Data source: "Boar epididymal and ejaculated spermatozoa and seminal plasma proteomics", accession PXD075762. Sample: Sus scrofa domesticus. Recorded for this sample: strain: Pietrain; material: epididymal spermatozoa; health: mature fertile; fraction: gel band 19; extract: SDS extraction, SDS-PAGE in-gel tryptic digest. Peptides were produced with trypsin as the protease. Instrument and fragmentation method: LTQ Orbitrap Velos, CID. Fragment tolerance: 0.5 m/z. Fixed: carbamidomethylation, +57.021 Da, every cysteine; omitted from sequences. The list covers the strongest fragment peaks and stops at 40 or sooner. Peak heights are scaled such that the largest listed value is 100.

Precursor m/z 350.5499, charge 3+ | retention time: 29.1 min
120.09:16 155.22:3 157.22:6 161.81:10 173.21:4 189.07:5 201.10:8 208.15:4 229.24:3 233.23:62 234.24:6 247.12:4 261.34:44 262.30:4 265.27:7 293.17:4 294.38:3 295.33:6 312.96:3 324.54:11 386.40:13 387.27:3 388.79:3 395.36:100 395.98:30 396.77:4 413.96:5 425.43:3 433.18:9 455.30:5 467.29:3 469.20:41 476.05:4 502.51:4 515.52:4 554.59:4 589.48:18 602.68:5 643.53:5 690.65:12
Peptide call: LFVTSGGLKK
Confidence: 99%
Other candidates: none in contention
Mods: none | Theoretical neutral mass: 1048.6281 Da | Precursor mass error: -0.2 ppm | Share of listed intensity explained: 65% | Bond coverage: 5 of 9 | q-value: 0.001 | Precursor neutral mass: 1048.628 Da
Explained peaks:
395.36  y8++
233.23  a2
261.34  b2
469.20  y9++
589.48  y6
120.09  F immonium
386.40  y8-H2O++
690.65  y7
295.33  y6++
502.51  y5